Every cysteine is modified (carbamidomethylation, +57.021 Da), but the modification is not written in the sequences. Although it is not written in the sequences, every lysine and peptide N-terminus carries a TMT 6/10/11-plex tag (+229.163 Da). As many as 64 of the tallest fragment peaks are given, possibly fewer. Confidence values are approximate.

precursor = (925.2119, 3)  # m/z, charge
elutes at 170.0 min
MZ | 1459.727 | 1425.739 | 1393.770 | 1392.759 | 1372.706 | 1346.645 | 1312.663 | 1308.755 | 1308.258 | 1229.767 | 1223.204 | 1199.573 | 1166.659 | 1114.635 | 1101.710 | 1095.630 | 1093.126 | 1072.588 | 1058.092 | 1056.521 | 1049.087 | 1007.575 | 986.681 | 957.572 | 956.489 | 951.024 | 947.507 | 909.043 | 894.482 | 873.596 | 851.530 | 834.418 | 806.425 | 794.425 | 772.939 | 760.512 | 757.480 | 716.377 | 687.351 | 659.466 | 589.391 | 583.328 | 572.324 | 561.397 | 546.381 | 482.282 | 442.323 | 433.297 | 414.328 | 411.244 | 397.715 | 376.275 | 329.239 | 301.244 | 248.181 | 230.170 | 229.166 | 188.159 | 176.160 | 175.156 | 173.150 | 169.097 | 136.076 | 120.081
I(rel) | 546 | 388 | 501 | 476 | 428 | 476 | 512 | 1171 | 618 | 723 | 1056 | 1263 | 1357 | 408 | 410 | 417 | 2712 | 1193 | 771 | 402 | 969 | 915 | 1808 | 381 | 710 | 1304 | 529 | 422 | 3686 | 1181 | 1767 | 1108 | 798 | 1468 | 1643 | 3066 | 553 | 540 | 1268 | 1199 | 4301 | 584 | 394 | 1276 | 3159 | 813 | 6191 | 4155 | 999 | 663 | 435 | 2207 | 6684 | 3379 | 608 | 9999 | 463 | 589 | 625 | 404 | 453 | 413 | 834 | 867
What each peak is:
- Imm-F, 120.081
- int(PA), 169.097
- whole tag, 230.170
- a1, 301.244
- b1, 329.239
- y1, 376.275
- a2, 414.328
- y2, 433.297
- b2, 442.323
- y3, 546.381
- a3, 561.397
- b3, 589.391
- y4, 659.466
- int(DKDQ), 716.377
- b5, 757.480
- y5, 760.512
- b10²⁺, 772.939
- y11²⁺, 851.530
- y6, 873.596
- b12²⁺, 894.482
- y12²⁺, 909.043
- b13²⁺, 951.024
- y7, 986.681
- b14²⁺, 1007.575
- b15-H2O²⁺, 1049.087
- b15²⁺, 1058.092
- b8, 1072.588
- y16²⁺, 1093.126
- y8, 1101.710
- b16²⁺, 1114.635
- y17²⁺, 1166.659
- y18²⁺, 1223.204
- y9, 1229.767
Match: VIFPAAEDKDQDLITIIGK [99%]
Modifications: only the fixed ones; Precursor error: -3.9 ppm; Share of listed intensity explained: 78%; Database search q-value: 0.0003; Source protein: Vigilin (HDLBP, Q00341); Location: 761-779; Order not fixed by the main ion series: P4-A5, A6-E7, K9-D10

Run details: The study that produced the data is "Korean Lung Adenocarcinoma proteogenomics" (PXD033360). Sample origin: Homo sapiens. Sample details: material: lung tissue; clinical group: never-smoker lung adenocarcinoma without EGFR or ALK alteration; extract: tryptic peptides, high-pH reversed-phase fraction, global proteome; fraction: 12. Digestion was done with trypsin. Spectra from Q Exactive, fragmentation method HCD.